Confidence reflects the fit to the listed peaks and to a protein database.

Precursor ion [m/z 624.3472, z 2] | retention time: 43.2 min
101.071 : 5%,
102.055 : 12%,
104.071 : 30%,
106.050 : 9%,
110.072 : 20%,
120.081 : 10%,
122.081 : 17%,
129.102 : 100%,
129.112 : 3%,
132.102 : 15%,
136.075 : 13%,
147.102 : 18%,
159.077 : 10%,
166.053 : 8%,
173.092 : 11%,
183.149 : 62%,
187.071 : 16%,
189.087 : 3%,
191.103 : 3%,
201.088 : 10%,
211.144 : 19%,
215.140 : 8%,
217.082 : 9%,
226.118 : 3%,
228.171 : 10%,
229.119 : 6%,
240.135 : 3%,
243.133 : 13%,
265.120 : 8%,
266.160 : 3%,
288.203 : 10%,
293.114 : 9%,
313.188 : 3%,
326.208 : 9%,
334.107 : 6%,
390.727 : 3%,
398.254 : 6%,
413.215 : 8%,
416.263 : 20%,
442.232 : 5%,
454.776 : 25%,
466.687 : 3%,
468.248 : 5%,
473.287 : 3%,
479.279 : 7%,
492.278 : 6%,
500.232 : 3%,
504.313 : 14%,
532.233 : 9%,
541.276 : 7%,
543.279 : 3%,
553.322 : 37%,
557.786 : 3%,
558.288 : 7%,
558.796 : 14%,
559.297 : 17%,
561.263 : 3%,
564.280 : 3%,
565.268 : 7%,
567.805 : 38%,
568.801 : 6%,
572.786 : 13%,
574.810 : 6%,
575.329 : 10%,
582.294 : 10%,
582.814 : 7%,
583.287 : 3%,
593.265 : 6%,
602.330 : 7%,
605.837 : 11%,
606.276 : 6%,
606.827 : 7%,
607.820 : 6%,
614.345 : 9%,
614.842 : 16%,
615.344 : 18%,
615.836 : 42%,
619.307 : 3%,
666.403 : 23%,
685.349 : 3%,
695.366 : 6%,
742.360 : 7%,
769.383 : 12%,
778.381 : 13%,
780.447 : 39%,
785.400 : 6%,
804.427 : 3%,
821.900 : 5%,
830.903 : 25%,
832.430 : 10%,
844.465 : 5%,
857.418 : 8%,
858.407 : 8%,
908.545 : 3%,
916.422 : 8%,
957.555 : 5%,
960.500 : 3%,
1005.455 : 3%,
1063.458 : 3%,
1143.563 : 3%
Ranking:
  [-17.0265]-QEVKNLHQRL (99%)
Modifications: cyclisation to pyroglutamate on the N-terminus; Elemental formula: C54H90N18O16; Calculated monoisotopic mass: 1246.6782 Da; Intensity explained: 33%; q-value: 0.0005; Neutral mass: 1246.680 Da; Order not fixed by the main ion series: Q1-E2
Marked peaks: 101.071 is imm(Q); 102.055 is imm(E); 110.072 is imm(H); 129.112 is imm(R); 132.102 is y1; 288.203 is y2; 390.727 is y6^2; 398.254 is y3-H2O; 416.263 is y3; 454.776 is y7^2; 468.248 is b4; 504.313 is y8^2; 553.322 is y4; 558.796 is b9^2; 559.297 is b9^2 M+1; 564.280 is b5-H2O; 565.268 is b5-NH3; 582.294 is b5; 615.344 is p-H2O^2; 615.836 is p-NH3^2; 666.403 is y5; 695.366 is b6; 780.447 is y6; 832.430 is b7; 908.545 is y7; 960.500 is b8

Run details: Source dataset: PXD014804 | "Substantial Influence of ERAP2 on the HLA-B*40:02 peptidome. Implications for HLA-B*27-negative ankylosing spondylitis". The sample was prepared from Homo sapiens. Conditions of this sample: strain: HMy2.C1R transfected with HLA-B*40:02; material: B lymphoblastoid cells; extract: HLA class I-bound peptides (W6/32 immunoaffinity, acid elution). Enzyme field: none; sample not digested. Mass spectrometer Q Exactive, fragmentation HCD.